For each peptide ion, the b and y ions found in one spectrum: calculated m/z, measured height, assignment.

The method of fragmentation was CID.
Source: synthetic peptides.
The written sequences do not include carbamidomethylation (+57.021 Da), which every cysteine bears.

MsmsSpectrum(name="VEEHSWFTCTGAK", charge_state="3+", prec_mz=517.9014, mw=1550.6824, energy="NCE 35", x=np.array([726.814,637.297,662.293,508.727,784.366,536.250,384.669,392.687,229.118,458.203,495.220,768.331,319.152,376.219,485.726,588.743,915.400,597.772,639.266,582.252,275.171,529.242,703.296,1057.477,268.628,667.777,970.445,358.161,218.150,291.630]), relInt=np.array([100,89,69,49,44,39,32,21,20,20,20,18,16,15,13,11,11,7,6,5,4,4,4,4,3,3,3,2,1,1]), assignment=["y12^2","y6","y11^2","b8^2","y7","y5","b6^2","y7^2","b2","b7^2","b4","b6","y6^2","y4","y8^2","b9^2","b7","y10^2","b10^2","b5","y3","y9^2","b12^2","y9","y5^2","b11^2","y8","b3","y2","b5^2"])

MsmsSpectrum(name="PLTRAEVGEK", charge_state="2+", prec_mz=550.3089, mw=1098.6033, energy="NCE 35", x=np.array([953.505,668.373,432.245,767.441,889.474,333.177,824.462,477.256,468.293,445.241,501.783,539.330,632.325,211.144,334.690,276.155,384.224,394.717,412.735,788.426,1002.558,561.288,312.192]), relInt=np.array([100,83,64,41,22,21,21,17,9,8,7,7,6,5,5,3,3,3,3,3,3,2,1]), assignment=["b9","b6","y4","b7","y8","y3","b8","b9^2","b4","y8^2","y9^2","b5","y6","b2","b6^2","y2","b7^2","y7^2","b8^2","y7","y9","y5","b3"])

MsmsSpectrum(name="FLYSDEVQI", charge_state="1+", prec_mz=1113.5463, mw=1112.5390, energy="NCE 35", x=np.array([854.393,982.452,755.325,853.394,626.282,690.330,424.223,488.271,511.255,966.478]), relInt=np.array([100,72,23,13,10,3,1,1,1,1]), assignment=["b7","b8","b6","y7","b5","y6","b3","y4","b4","y8"])

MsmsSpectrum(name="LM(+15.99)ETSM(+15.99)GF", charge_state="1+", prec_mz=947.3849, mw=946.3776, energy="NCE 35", x=np.array([725.284,687.265,782.306,558.223,491.217,457.175,578.249,370.143,390.169,834.301]), relInt=np.array([100,83,79,59,50,35,26,21,16,9]), assignment=["b6","y6","b7","y5","b4","y4","b5","y3","b3","y7"])